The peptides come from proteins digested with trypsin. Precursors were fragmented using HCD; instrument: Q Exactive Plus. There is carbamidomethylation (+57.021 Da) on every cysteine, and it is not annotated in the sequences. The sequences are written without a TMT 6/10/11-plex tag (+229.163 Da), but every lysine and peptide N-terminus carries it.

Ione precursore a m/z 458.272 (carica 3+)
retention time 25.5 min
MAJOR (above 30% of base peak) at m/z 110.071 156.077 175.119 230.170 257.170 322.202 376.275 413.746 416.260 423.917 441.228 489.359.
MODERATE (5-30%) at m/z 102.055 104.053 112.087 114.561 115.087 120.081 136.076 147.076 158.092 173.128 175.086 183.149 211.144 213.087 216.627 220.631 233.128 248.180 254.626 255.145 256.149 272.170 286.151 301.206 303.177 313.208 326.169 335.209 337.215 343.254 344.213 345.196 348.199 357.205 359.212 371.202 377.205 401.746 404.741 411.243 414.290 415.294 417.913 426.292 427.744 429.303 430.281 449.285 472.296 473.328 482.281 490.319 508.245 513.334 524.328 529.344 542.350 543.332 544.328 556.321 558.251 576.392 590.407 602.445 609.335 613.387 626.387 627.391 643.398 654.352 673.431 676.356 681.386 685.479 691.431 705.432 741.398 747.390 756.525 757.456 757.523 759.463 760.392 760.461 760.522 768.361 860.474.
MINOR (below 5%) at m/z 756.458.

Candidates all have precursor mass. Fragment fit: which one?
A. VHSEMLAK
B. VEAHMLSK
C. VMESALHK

C, namely VMESALHK. Tally of matched b and y ions: 2 for A, 2 for B and 6 for C.

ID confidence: highly likely, 85%
Assignments: y1 at 376.275, y2 at 513.334, y2^2 at 257.170, b4 at 676.356, b5 at 747.390, b6 at 860.474, imm E at 102.055, imm M at 104.053, imm H at 110.071, intact tag at 230.170